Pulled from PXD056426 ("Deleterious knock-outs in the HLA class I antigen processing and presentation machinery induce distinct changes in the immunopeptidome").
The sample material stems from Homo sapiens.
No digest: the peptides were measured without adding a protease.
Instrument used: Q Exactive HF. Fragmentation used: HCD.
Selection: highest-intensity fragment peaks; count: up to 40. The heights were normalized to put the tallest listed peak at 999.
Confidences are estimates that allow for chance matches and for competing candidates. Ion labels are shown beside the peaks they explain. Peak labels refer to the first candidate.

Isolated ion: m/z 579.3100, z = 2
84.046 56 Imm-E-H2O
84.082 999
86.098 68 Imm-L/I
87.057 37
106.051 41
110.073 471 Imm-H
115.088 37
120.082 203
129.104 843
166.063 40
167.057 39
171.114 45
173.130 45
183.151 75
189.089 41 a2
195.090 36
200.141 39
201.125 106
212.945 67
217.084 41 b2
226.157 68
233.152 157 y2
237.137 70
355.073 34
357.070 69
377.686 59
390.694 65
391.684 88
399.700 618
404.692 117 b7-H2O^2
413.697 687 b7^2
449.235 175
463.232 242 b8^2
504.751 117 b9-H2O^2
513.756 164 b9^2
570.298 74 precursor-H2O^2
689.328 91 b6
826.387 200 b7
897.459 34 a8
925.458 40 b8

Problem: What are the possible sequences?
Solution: SESRQTHVTL (0.90)

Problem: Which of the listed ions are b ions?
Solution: b2, b6, b7, b8 and b9.

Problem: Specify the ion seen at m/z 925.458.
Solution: Ion b8 is the peak at m/z 925.458: the first 8 residues (SESRQTHV), charge 1+.

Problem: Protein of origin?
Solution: Kelch-like protein 17 (KLHL17, Q6TDP4), residues 126 to 135.